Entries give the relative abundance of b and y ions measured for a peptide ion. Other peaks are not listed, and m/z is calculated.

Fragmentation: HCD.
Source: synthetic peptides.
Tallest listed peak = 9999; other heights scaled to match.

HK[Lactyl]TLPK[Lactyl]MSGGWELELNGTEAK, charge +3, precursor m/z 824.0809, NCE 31
147.113 <8085> = y1;
218.150 <2636> = y2;
220.119 <432> = b3^2;
325.187 <443> = b5^2;
338.182 <5375> = b2;
347.193 <883> = y3;
425.245 <2209> = b6^2;
439.230 <4992> = b3;
448.240 <3254> = y4;
490.765 <853> = b7^2;
505.262 <2844> = y5;
552.314 <6708> = b4;
591.303 <1180> = b10^2;
619.305 <9999> = y6;
645.322 <145> = y11^2;
684.342 <3379> = b11^2;
702.344 <566> = y13^2;
732.389 <4953> = y7;
745.860 <96> = y14^2;
748.864 <950> = b12^2;
849.483 <5131> = b6;
861.431 <3213> = y8;
869.927 <205> = b14^2;
926.469 <153> = b15^2;
974.515 <9628> = y9;
980.523 <1568> = b7;
983.491 <357> = b16^2;
1062.525 <147> = b18^2;
1103.558 <5000> = y10;
1124.577 <410> = b9;
1181.598 <2374> = b10;
1289.637 <1119> = y11;
1367.678 <353> = b11;
1403.680 <1220> = y13;
1490.712 <519> = y14;
1621.753 <234> = y15;
1738.847 <288> = b14

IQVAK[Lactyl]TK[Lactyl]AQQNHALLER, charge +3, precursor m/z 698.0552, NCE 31
175.119 <3767> = y1;
242.150 <9999> = b2;
301.187 <546> = y5^2;
304.162 <1240> = y2;
341.218 <1839> = b3;
357.213 <267> = b6^2;
412.255 <376> = b4;
417.246 <1405> = y3;
530.330 <2175> = y4;
590.315 <2937> = y10^2;
601.367 <1717> = y5;
612.372 <291> = b5;
690.373 <2971> = y11^2;
738.426 <1189> = y6;
740.897 <4587> = y12^2;
840.955 <2683> = y13^2;
852.469 <746> = y7;
876.474 <4143> = y14^2;
926.008 <4838> = y15^2;
980.527 <1827> = y8;
1108.586 <2207> = y9;
1179.623 <1774> = y10;
1379.739 <1036> = y11;
1480.787 <1018> = y12

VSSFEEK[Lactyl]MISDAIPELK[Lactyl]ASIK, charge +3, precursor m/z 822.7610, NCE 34
147.113 <422> = y1;
187.108 <191> = b2;
260.197 <215> = y2;
347.229 <381> = y3;
418.266 <926> = y4;
421.208 <59> = b4;
440.208 <307> = b7^2;
479.284 <3440> = y8^2;
505.729 <117> = b8^2;
535.826 <55> = y9^2;
550.251 <123> = b5;
562.271 <67> = b9^2;
618.382 <912> = y5;
679.293 <292> = b6;
731.466 <1409> = y6;
794.437 <205> = y14^2;
860.509 <1036> = y7;
879.409 <1200> = b7;
957.562 <9999> = y8;
1010.450 <1570> = b8;
1070.646 <428> = y9;
1123.534 <530> = b9;
1141.683 <97> = y10;
1210.566 <70> = b10;
1256.710 <149> = y11;
1325.593 <176> = b11;
1343.742 <255> = y12;
1396.630 <305> = b12

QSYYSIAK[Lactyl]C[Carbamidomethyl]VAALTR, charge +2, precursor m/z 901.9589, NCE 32
175.119 <9999> = y1;
216.098 <7060> = b2;
276.167 <2091> = y2;
379.161 <5849> = b3;
389.251 <3584> = y3;
460.288 <3647> = y4;
507.251 <435> = b8^2;
531.325 <7363> = y5;
542.225 <818> = b4;
630.393 <3889> = y6;
813.378 <385> = b7

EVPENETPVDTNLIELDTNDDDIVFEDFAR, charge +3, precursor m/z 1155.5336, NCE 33
175.119 <1918> = y1;
229.118 <912> = b2;
246.156 <1300> = y2;
326.171 <283> = b3;
393.224 <5663> = y3;
455.214 <162> = b4;
508.251 <3344> = y4;
569.257 <201> = b5;
637.294 <3103> = y5;
698.299 <773> = b6;
784.362 <9999> = y6;
799.347 <1806> = b7;
883.431 <8461> = y7;
995.468 <269> = b9;
996.515 <3298> = y8;
1111.542 <2195> = y9;
1211.543 <1072> = b11;
1226.569 <2624> = y10;
1325.586 <807> = b12;
1341.596 <2287> = y11;
1455.639 <2422> = y12;
1551.754 <300> = b14;
1556.686 <2741> = y13;
1671.713 <2641> = y14;
1680.796 <206> = b15;
1784.797 <1144> = y15;
1913.840 <987> = y16

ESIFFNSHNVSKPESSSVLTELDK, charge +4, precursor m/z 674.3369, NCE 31
147.113 <2333> = y1;
217.082 <2073> = b2;
262.140 <1390> = y2;
330.166 <974> = b3;
359.703 <90> = y6^2;
375.224 <873> = y3;
464.230 <844> = b12^3;
504.266 <1139> = y4;
578.304 <1360> = y16^3;
604.306 <359> = y11^2;
605.314 <2856> = y5;
623.990 <548> = y17^3;
652.833 <9999> = y12^2;
653.001 <353> = y18^3;
691.015 <790> = y19^3;
697.344 <34> = b19^3;
718.398 <2339> = y6;
740.038 <3601> = y20^3;
760.396 <171> = y14^2;
789.061 <4350> = y21^3;
808.889 <52> = b14^2;
817.467 <442> = y7;
855.766 <194> = y23^3;
866.952 <503> = y16^2;
935.481 <274> = y17^2;
978.997 <925> = y18^2;
991.531 <629> = y9;
1036.019 <80> = y19^2;
1045.513 <81> = b19^2;
1076.480 <84> = b9;
1078.563 <698> = y10;
1109.553 <106> = y20^2;
1160.558 <67> = b21^2;
1207.605 <392> = y11;
1304.658 <2029> = y12;
1432.753 <217> = y13;
1519.785 <72> = y14

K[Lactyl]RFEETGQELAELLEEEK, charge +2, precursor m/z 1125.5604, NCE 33
147.113 <3405> = y1;
276.155 <4721> = y2;
357.224 <1282> = b2;
405.198 <3640> = y3;
534.241 <4987> = y4;
589.278 <7768> = b9^2;
633.336 <2041> = b4;
645.820 <3869> = b10^2;
647.325 <5039> = y5;
681.338 <3374> = b11^2;
745.860 <3772> = b12^2;
760.409 <4865> = y6;
762.378 <2685> = b5;
802.402 <1479> = b13^2;
863.426 <1681> = b6;
889.451 <1481> = y7;
920.447 <1892> = b7;
960.488 <1246> = y8;
1048.506 <2385> = b8;
1073.573 <1219> = y9;
1177.548 <8124> = b9;
1290.632 <3672> = b10;
1361.670 <3801> = b11;
1490.712 <9999> = b12;
1603.796 <3708> = b13;
1716.880 <1933> = b14;
1845.923 <2234> = b15;
1974.965 <992> = b16